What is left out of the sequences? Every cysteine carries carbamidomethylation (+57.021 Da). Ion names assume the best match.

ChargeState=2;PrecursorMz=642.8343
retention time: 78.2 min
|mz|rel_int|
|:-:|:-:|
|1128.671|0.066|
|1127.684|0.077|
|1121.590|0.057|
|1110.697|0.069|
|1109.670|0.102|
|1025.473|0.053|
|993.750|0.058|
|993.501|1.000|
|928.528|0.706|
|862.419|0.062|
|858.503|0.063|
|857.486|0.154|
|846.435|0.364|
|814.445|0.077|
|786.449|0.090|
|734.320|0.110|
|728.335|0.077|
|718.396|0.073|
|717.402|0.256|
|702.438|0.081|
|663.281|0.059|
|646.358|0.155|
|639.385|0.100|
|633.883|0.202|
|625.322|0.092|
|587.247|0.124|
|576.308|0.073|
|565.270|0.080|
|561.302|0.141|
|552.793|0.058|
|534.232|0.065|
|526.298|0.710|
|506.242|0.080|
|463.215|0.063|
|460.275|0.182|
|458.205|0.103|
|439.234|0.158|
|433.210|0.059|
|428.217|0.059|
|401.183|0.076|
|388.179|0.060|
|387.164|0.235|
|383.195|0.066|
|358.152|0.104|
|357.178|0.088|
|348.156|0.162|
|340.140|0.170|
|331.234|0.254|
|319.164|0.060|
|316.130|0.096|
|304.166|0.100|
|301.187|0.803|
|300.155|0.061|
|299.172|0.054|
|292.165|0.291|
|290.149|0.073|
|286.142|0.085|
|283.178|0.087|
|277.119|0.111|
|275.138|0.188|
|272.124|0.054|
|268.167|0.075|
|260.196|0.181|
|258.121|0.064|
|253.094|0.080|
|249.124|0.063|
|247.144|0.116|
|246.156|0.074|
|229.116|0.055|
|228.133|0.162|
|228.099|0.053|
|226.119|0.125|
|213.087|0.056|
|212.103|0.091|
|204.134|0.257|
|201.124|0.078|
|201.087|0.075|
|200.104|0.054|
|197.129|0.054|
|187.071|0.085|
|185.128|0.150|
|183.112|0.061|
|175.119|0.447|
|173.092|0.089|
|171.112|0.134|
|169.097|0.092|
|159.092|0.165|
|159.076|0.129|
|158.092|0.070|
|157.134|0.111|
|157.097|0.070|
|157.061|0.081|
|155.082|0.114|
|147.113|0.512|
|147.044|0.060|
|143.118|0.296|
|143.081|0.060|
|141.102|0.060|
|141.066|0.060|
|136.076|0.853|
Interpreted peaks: 147.11 y1, 260.20 y2, 331.23 y3, 460.28 y4, 646.36 y5, 846.44 y7, 993.50 y8, 1121.59 y9, 561.30 y9(2+), 292.17 b2, 439.23 b3, 1025.47 b8, 552.79 y9-NH3(2+), 275.14 b2-NH3, 348.16 internal-FEA, 387.16 internal-EAW, 458.21 internal-AWEA, 534.23 internal-FEAW, 136.08 imm(Y), 159.09 imm(W)
Matches: {"YKFEAWEALK": "99%"}
Modified residues: none
Molecular formula: C63H89N13O16
Calculated mass: 1283.6550 Da
Error: -0.8 ppm
Bonds covered: 8 of 9
Order not fixed by the main ion series: E4-A5
Probable second peptide in the scan: AGVEAAFLPGAPGK (2+), giving 204.13 y2, 228.13 b3, 301.19 y3, 357.18 b4, 428.22 b5, 526.30 y6, 639.39 y7, 786.45 y8, 857.49 y9, 928.53 y10

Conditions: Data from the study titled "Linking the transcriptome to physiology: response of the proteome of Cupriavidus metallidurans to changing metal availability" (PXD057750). The sample was prepared from Cupriavidus metallidurans CH34. Conditions of this sample: medium: Tris-buffered mineral salt medium with sodium gluconate. Cleavage enzyme: trypsin. How were the spectra acquired? On Orbitrap Exploris 480, using HCD.